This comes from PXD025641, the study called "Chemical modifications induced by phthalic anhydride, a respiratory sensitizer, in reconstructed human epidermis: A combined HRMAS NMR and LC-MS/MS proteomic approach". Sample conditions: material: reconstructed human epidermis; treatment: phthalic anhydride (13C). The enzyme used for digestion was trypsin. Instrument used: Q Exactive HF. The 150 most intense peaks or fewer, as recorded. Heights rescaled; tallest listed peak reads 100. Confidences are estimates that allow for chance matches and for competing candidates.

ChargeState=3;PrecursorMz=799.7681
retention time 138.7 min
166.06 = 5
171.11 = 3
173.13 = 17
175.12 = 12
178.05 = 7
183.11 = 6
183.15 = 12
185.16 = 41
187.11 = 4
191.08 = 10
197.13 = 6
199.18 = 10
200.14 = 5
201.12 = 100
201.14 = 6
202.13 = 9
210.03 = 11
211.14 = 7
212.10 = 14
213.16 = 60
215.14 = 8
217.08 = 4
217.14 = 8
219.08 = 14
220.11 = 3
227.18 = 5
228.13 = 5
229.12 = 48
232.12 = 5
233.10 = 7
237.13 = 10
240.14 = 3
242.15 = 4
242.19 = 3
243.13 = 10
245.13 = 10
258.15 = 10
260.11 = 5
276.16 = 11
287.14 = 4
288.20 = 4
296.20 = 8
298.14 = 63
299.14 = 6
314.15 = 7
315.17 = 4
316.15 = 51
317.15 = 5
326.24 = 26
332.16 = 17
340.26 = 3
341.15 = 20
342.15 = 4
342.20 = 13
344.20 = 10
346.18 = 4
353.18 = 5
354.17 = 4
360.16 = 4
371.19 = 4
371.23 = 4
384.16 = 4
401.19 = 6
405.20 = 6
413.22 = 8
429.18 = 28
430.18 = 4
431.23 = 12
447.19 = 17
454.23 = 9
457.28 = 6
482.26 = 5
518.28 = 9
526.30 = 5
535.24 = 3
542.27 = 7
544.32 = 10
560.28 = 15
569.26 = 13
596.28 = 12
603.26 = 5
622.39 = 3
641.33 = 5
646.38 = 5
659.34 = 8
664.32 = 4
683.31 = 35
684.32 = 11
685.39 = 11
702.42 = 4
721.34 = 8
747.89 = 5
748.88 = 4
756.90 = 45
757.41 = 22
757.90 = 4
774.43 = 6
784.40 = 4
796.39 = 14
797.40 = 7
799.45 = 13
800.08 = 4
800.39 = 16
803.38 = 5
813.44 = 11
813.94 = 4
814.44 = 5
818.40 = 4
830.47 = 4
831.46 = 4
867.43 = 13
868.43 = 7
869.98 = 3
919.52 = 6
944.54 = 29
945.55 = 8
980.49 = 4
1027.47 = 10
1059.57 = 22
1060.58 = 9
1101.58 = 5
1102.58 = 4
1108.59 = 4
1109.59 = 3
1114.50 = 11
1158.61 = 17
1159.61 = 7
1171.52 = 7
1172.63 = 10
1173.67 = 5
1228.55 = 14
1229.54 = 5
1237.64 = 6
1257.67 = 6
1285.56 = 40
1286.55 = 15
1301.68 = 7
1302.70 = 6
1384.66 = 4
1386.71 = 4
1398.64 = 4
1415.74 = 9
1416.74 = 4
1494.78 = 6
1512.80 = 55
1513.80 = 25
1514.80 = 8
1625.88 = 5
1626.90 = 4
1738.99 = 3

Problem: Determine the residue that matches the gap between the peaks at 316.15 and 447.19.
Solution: The gap comes to 131.04. The residue that fits is methionine (M), residue mass 131.04.

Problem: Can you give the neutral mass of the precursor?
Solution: 2396.282 Da, the result of (m/z minus 1.00728) times 3.

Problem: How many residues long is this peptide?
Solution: Its length is 21 residues.

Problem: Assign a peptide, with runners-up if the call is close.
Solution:
1. DLSMIVLLPNEIDGLQKLEEK	0.99

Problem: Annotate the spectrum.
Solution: 171.11 int(GL), 183.15 int(LP-CO), 185.16 int(IV-CO), 191.08 int(SM-CO), 199.18 int(LL-CO), 201.12 a2, 202.13 a2 isotope, 211.14 int(LP), 212.10 int(PN), 213.16 int(IV), 215.14 int(EI-CO), 217.14 int(MI-CO), 219.08 int(SM), 227.18 int(LL), 229.12 b2, 242.15 int(LQ), 242.19 int(KL), 243.13 int(EI), 245.13 int(MI), 258.15 y2-H2O, 276.16 y2, 298.14 b3-H2O, 299.14 b3-H2O isotope, 314.15 int(LSM-H2O), 316.15 b3, 317.15 b3 isotope, 326.24 int(IVL), 332.16 int(LSM), 341.15 int(PNE), 342.15 int(PNE) isotope, 344.20 int(MIV), 405.20 y3, 429.18 b4-H2O, 430.18 b4-H2O isotope, 431.23 int(SMIV), 447.19 b4, 454.23 int(LPNE), 518.28 y4, 542.27 b5-H2O, 560.28 b5, 569.26 int(PNEID), 641.33 b6-H2O, 646.38 y5, 659.34 b6, 747.89 y13-H2O^2, 756.90 y13^2, 757.41 y13^2 isotope, 757.90 y13^2 2nd isotope, 774.43 y6, 813.44 y14^2, 813.94 y14^2 isotope, 814.44 y14^2 2nd isotope, 869.98 y15^2, 919.52 y16^2, 944.54 y8, 945.55 y8 isotope, 1059.57 y9, 1060.58 y9 isotope, 1301.68 y11, 1415.74 y12, 1416.74 y12 isotope, 1494.78 y13-H2O, 1512.80 y13, 1513.80 y13 isotope, 1514.80 y13 2nd isotope, 1625.88 y14